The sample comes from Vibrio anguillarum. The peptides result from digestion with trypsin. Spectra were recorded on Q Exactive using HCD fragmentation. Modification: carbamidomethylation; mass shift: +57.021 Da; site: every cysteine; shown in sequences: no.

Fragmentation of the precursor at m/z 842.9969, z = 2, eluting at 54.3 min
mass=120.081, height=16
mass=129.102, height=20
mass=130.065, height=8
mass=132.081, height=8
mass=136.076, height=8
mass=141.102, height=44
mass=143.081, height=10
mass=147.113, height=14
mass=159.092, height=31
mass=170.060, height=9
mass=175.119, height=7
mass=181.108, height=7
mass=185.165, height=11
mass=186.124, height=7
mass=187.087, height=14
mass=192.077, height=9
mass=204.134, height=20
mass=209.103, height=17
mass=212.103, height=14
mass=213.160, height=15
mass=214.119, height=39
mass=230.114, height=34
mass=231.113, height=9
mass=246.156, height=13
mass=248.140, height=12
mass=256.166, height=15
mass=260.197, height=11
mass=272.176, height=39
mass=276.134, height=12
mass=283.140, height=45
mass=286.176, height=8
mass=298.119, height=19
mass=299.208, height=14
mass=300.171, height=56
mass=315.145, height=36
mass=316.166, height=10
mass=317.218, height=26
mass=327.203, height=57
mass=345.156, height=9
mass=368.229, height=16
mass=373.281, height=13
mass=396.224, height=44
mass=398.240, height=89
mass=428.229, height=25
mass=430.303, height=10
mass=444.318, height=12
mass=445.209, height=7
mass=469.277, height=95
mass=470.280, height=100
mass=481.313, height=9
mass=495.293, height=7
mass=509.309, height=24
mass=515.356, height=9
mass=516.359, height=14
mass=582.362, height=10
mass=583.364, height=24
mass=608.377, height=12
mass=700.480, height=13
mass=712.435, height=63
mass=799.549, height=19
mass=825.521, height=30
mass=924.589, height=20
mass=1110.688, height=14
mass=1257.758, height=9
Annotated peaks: 120.081 F immonium; 129.102 y1-H2O; 147.113 y1; 159.092 W immonium; 186.124 y2-H2O; 204.134 y2; 272.176 a2; 283.140 int PNA; 286.176 int SVV; 299.208 y3-H2O; 300.171 b2; 317.218 y3; 396.224 int LPNA; 428.229 b3; 430.303 y4; 509.309 int PNAII; 712.435 y7; 825.521 y8; 924.589 y9; 1110.688 y11; 1257.758 y12
Peptide call: IWQFSVVLPNAIIGK
Match probability: 0.98
Alternatives: none in contention
Calculated mass: 1683.9712 Da; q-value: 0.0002; Observed mass: 1683.979 Da; Residues whose order the peaks leave open: I1-W2, S5-V6, P9-A11